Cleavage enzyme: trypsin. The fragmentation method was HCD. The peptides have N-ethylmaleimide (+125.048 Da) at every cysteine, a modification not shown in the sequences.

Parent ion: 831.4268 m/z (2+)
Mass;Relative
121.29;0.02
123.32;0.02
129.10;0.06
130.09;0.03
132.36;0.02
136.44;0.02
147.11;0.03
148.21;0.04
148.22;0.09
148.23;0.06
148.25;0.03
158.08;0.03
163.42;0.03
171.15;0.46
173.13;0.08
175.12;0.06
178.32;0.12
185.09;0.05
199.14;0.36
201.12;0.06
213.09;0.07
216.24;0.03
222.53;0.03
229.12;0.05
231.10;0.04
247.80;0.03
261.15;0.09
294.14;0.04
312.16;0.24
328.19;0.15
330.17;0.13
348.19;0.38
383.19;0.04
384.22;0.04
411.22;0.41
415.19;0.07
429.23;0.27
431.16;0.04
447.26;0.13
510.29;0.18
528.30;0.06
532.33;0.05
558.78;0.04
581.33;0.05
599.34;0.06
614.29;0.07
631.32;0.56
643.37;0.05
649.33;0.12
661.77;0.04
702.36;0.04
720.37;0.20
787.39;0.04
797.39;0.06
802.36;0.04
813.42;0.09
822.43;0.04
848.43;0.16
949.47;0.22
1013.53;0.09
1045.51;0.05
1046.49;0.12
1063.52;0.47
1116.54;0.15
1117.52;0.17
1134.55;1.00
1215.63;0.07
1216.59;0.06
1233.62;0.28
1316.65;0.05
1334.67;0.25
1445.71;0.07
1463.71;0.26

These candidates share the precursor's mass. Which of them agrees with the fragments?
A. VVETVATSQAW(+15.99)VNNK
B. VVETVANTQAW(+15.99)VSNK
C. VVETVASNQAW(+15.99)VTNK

Answer: B

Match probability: 0.90
Peak assignments: 129.10 = y1-H2O+ | 130.09 = y1-NH3+ | 147.11 = y1+ | 171.15 = a2+ | 173.13 = internal-TV-CO | 199.14 = b2+ | 201.12 = internal-TV | 213.09 = internal-ET-H2O | 229.12 = internal-VE | 231.10 = internal-ET | 261.15 = y2+ | 312.16 = internal-VET-H2O | 328.19 = b3+ | 330.17 = internal-VET | 348.19 = y3+ | 411.22 = b4-H2O+ | 415.19 = internal-ANTQ | 429.23 = b4+ | 447.26 = y4+ | 510.29 = b5-H2O+ | 528.30 = b5+ | 581.33 = b6-H2O+ | 599.34 = b6+ | 631.32 = y5-H2O+ | 649.33 = y5+ | 702.36 = y6-H2O+ | 720.37 = y6+ | 848.43 = y7+ | 949.47 = y8+ | 1013.53 = b10+ | 1045.51 = y9-H2O+ | 1046.49 = y9-NH3+ | 1063.52 = y9+ | 1116.54 = y10-H2O+ | 1117.52 = y10-NH3+ | 1134.55 = y10+ | 1216.59 = y11-NH3+ | 1233.62 = y11+ | 1334.67 = y12+ | 1445.71 = y13-H2O+ | 1463.71 = y13+